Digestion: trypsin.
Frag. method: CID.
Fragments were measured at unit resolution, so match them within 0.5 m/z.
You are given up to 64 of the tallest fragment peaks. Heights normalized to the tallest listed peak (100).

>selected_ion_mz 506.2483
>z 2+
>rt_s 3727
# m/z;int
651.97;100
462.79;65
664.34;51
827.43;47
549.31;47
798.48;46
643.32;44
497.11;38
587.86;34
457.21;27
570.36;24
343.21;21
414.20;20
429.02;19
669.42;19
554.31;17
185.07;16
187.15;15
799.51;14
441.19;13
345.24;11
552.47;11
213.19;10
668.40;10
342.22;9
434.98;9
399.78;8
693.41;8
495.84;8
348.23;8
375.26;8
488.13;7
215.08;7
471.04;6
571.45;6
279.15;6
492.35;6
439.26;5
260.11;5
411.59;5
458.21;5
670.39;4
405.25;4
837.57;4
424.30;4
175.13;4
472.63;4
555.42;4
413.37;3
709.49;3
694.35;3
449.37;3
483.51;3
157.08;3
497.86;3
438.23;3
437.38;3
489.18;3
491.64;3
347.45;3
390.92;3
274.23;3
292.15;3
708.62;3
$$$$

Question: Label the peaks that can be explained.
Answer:
- y8(2+), 462.79
- y6, 664.34
- y7, 827.43
- y5, 549.31
- prec-18(2+), 497.11
- y7(2+), 414.20
- b2, 185.07
- y3, 345.24
- b3, 348.23
- y4, 492.35
- y1, 175.13
- y2, 274.23

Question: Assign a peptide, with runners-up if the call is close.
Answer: SPYDGFAVR
Certainty: secure, 99%
Other possibilities: nothing close

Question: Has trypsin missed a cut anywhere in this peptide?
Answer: The peptide contains none.

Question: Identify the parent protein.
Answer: Molybdopterin molybdenumtransferase (moeA, O31703), residues 55 to 63.

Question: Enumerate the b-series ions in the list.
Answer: b2 and b3.

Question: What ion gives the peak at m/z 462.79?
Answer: m/z 462.79 is labelled y8(2+), which refers to the last 8 residues (PYDGFAVR), charge 2+.